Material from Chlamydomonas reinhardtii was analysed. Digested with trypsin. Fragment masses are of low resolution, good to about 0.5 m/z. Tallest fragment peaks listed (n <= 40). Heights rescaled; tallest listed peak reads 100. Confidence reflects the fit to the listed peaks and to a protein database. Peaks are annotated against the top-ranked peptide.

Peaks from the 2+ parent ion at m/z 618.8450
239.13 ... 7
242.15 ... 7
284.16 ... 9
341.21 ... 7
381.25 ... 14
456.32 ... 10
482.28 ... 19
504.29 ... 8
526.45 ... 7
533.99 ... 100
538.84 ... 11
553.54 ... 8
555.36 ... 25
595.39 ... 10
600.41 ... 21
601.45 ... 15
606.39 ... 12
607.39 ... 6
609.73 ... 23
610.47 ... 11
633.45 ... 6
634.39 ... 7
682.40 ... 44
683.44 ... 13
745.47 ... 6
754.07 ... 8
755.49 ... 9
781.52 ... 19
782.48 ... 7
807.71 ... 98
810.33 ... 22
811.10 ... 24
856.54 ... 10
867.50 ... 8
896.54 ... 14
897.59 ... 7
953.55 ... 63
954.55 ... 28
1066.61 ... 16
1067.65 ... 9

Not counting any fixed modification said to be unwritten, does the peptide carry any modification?
None.

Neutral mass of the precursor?
With 1.00728 as the proton mass, (m/z − 1.00728) × 2 = 1235.675 Da.

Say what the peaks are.
284.16 b3, 341.21 b4, 381.25 y3, 456.32 b5, 482.28 y4, 533.99 y10++, 555.36 b6, 595.39 y5, 609.73 precursor-H2O++, 682.40 y6, 683.44 y6 iso1, 755.49 b8, 781.52 y7, 782.48 y7 iso1, 856.54 b9, 896.54 y8, 897.59 y8 iso1, 953.55 y9, 954.55 y9 iso1, 1066.61 y10, 1067.65 y10 iso1

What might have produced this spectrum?
GLLGDVSLTYAK
Posterior probability: 99%

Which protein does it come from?
VOC domain-containing protein (CHLRE_09g400293v5, A0A2K3DEY0), residues 199 to 210.

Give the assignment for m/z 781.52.
Ion: y7. m/z: 781.52. Corresponds to the last 7 residues (VSLTYAK), charge 1+.

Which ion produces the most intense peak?
m/z 533.99 is labelled y10++, which refers to the last 10 residues (LGDVSLTYAK), charge 2+.